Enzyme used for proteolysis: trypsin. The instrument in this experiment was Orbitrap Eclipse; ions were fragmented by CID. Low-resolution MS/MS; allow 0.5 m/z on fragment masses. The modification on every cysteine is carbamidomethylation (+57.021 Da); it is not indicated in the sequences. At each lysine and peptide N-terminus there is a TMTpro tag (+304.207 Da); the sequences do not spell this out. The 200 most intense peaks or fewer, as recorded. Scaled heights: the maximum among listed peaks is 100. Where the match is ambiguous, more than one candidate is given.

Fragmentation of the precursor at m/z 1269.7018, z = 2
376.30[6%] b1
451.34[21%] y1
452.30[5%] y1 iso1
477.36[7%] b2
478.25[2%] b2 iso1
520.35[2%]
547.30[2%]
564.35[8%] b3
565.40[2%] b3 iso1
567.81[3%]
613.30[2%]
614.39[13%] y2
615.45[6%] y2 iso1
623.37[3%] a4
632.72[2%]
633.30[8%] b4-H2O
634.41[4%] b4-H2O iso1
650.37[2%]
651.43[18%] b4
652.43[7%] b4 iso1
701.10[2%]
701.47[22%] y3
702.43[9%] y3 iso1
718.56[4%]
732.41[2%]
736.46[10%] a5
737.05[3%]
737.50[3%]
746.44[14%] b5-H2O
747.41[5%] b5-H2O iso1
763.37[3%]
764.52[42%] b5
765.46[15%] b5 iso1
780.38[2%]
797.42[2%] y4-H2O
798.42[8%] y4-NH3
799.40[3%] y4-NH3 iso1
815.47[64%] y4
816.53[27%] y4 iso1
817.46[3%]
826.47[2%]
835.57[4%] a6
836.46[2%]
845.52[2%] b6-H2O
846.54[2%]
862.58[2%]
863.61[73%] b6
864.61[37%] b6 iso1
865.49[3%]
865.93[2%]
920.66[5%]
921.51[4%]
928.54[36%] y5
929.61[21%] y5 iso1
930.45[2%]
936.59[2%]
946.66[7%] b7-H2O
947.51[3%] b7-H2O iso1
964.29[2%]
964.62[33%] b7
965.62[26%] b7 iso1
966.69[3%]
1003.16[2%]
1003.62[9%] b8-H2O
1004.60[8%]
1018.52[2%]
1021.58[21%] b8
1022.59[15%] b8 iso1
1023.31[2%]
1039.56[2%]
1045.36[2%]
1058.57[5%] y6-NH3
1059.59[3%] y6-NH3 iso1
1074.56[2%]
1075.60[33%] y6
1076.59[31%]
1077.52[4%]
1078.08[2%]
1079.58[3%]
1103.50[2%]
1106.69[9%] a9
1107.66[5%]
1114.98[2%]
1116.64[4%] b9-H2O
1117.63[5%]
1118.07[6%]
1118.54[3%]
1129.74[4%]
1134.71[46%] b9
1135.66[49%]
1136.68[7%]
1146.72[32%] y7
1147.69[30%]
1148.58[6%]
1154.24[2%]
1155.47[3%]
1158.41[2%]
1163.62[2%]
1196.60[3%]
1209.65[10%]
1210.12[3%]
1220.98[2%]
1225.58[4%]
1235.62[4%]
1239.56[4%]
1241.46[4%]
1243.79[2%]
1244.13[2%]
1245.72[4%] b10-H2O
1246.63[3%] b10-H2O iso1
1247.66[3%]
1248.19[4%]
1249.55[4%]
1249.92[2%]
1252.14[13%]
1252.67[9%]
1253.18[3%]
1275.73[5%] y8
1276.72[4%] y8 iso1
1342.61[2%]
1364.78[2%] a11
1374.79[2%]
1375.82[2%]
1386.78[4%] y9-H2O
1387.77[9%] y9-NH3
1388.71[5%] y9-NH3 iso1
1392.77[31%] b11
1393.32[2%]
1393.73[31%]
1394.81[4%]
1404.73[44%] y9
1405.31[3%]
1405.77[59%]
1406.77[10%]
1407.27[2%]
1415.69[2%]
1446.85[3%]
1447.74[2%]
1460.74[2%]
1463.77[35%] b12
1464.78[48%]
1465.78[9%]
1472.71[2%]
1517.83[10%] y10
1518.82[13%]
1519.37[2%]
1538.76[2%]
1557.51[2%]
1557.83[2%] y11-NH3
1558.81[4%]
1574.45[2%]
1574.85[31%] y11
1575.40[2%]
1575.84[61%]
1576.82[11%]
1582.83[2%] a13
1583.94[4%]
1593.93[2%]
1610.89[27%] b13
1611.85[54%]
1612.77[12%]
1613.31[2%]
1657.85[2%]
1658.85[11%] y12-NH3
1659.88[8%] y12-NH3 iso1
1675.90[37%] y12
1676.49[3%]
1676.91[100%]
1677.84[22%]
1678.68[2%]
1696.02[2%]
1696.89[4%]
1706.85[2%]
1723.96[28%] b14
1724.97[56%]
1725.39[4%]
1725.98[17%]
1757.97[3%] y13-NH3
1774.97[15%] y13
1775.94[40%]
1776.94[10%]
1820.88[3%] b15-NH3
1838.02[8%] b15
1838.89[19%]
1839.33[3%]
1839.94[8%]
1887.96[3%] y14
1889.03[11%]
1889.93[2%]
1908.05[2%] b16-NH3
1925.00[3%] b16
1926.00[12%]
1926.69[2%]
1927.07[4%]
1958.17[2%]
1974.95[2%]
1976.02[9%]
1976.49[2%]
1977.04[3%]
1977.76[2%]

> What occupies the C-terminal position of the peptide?
It is lysine (K).

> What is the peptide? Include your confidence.
ATSSLVTGIEEAFINSYK
Est. probability: 99%

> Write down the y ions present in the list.
y1, y2, y3, y4, y5, y6, y7, y8, y9, y10, y11, y12, y13 and y14.

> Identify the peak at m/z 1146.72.
The identity of the m/z 1146.72 peak is y7: the last 7 residues (AFINSYK), charge 1+.

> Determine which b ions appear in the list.
b1, b2, b3, b4, b5, b6, b7, b8, b9, b11, b12, b13, b14, b15 and b16.